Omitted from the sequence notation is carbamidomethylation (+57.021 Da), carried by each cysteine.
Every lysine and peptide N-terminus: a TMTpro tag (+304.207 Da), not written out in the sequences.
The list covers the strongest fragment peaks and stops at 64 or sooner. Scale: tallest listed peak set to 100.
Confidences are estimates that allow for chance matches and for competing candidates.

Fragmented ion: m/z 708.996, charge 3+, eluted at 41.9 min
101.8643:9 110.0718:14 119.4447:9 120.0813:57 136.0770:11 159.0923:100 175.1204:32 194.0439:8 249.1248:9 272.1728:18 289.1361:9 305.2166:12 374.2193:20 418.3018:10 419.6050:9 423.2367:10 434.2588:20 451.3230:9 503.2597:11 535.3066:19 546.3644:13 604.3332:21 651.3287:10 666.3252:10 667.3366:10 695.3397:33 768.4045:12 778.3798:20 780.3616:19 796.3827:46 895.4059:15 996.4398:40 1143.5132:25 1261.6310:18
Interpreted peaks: 175.1204 is y1; 374.2193 is y3; 503.2597 is y4; 666.3252 is y5; 780.3616 is y6; 895.4059 is y7; 996.4398 is y8; 1143.5132 is y9; 434.2588 is b1; 535.3066 is b2; 695.3397 is b3; 796.3827 is b4; 778.3798 is b4-H2O; 667.3366 is a3; 249.1248 is int FT; 120.0813 is imm(F); 136.0770 is imm(Y); 159.0923 is imm(W); 305.2166 is tag ion
Candidate: ETCTWFTDNYEQAR (0.99)
Modified residues: only the fixed ones
Backbone bonds with an ion: 12 of 13
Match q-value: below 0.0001

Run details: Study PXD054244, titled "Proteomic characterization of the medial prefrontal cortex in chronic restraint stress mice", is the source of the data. Source species: Mus musculus. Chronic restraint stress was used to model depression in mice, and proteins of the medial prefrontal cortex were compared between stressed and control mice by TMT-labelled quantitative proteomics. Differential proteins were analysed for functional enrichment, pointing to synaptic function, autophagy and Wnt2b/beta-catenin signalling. For digestion, trypsin was used. Instrument: Orbitrap Fusion Lumos.